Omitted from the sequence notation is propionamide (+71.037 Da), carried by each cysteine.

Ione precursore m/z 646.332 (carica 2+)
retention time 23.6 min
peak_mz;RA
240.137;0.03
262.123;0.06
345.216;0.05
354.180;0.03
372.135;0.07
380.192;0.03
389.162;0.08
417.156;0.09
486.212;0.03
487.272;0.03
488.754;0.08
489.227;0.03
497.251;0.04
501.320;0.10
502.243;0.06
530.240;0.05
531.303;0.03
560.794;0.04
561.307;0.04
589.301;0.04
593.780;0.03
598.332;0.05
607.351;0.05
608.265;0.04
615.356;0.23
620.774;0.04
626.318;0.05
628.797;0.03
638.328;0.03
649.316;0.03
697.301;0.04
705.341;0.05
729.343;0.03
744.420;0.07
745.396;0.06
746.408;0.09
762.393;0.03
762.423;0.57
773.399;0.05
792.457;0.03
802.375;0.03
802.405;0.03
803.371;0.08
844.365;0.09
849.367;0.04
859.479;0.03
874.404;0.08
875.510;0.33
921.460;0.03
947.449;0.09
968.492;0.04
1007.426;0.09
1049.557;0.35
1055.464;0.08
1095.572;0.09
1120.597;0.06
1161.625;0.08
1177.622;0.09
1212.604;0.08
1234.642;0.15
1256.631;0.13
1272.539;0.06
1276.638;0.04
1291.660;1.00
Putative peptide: GGGACLFNRPTK, 99%
Mods: only the fixed ones
Monoisotopic mass: 1290.6503 Da
Matched intensity: 62%
Backbone bonds with an ion: 9 of 11
Protein: Disintegrin and metalloproteinase domain-containing protein 23 (ADAM23, O75077)
Protein positions: 487-498
Protein's organism: Homo sapiens
Neutral mass: 1290.649 Da
Order not shown by the fragments: P10-K12
Peak annotations: 345.216 [y3], 389.162 [a5], 417.156 [b5], 501.320 [y4], 502.243 [a6], 530.240 [b6], 531.303 [internal-LFNR], 560.794 [y9(2+)], 589.301 [y10(2+)], 598.332 [y5-NH3], 615.356 [y5], 744.420 [y6-H2O], 745.396 [y6-NH3], 762.423 [y6], 875.510 [y7], 947.449 [b9], 1049.557 [y8], 1120.597 [y9], 1177.622 [y10], 1234.642 [y11], 1291.660 [parent]

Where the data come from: Sample origin: Homo sapiens. Recorded for this sample: material: cerebral cortex; clinical group: Alzheimer disease; extract: sarkosyl-insoluble fraction. Peptides were produced with trypsin as the protease. Instrument: timsTOF Pro.